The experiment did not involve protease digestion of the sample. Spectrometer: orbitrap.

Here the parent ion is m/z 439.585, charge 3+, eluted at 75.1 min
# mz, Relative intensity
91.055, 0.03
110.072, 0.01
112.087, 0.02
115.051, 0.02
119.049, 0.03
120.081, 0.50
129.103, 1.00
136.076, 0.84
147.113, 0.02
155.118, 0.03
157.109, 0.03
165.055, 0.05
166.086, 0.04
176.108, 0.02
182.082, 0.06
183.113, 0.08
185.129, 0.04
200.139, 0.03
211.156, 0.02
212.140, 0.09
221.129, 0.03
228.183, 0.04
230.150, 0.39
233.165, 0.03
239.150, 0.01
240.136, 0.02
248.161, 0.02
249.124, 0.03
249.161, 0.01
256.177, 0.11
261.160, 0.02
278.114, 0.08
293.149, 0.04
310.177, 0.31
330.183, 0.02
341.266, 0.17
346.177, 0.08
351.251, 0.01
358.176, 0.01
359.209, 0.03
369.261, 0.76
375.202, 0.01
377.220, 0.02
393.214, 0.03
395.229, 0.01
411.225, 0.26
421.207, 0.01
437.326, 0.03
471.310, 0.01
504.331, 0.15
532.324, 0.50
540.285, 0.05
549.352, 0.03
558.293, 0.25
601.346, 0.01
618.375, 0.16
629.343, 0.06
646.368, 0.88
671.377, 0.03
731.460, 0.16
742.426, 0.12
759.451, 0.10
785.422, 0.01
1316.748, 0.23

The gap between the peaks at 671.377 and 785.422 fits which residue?
A residue mass of 114.043, that of asparagine (N), matches the observed gap of 114.045.

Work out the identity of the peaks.
- b5, 646.368
- immonium Y, 136.076
- b3, 369.261
- b4, 532.324
- b2-NH3 2+, 120.081
- internal TK, 230.150
- y2, 310.177
- y3, 411.225
- y4, 558.293
- a3, 341.266
- a6, 731.460
- a5, 618.375
- a4, 504.331
- b6-NH3, 742.426
- b2, 256.177
- b6, 759.451
- internal TK-H2O, 212.140
- internal YN, 278.114
- b5-NH3, 629.343
- y1, 182.082
- y4-H2O, 540.285
- y2-NH3, 293.149
- a2, 228.183
- y5, 671.377
- internal FT-CO, 221.129
- internal LF-CO, 233.165
- internal FT, 249.124
- internal FTK-H2O, 359.209
- y6 2+, 393.214
- immonium R-NH3, 112.087
- internal LF, 261.160
- internal FTK, 377.220
- y6, 785.422
- b2-NH3, 239.150
- b3-H2O, 351.251
- internal NLF, 375.202

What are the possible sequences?
RVLYNLFTKY, probability 0.99

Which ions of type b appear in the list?
b2, b3, b4, b5 and b6.

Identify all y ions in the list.
y1, y2, y3, y4, y5 and y6.

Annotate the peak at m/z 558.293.
Ion y4 is the peak at m/z 558.293: the last 4 residues (FTKY), charge 1+.